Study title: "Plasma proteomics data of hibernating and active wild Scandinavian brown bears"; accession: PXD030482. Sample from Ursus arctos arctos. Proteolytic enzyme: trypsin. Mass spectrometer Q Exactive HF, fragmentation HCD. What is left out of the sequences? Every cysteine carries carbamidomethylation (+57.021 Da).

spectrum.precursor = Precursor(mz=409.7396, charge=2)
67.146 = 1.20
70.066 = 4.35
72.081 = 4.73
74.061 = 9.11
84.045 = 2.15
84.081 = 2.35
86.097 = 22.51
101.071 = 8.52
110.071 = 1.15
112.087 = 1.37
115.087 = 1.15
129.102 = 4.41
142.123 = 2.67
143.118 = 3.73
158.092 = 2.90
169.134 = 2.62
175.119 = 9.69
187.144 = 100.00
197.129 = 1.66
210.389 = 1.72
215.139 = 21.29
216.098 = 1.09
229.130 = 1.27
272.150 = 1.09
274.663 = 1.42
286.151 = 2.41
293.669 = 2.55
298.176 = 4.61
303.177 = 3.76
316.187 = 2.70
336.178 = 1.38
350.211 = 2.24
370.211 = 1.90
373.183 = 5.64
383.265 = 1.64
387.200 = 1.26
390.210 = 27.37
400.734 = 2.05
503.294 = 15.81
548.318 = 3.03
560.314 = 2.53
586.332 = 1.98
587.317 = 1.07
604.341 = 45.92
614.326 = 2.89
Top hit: TLTISGAR (firm)
Modified residues: none
Bonds covered: 5 of 7
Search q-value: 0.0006
Measured neutral mass: 817.465 Da
Residues whose order the peaks leave open: T1-L2, G6-A7
Fragment matches: 175.119 y1, 303.177 y3, 390.210 y4, 503.294 y5, 604.341 y6, 215.139 b2, 316.187 b3, 158.092 y1-NH3, 229.130 y2-NH3, 286.151 y3-NH3, 373.183 y4-NH3, 586.332 y6-H2O, 587.317 y6-NH3, 293.669 y6-H2O++, 350.211 y7-H2O++, 197.129 b2-H2O, 298.176 b3-H2O, 74.061 a1, 187.144 a2, 400.734 parent-H2O++, 216.098 int(SGA), 86.097 immonium L/I, 112.087 immonium R-NH3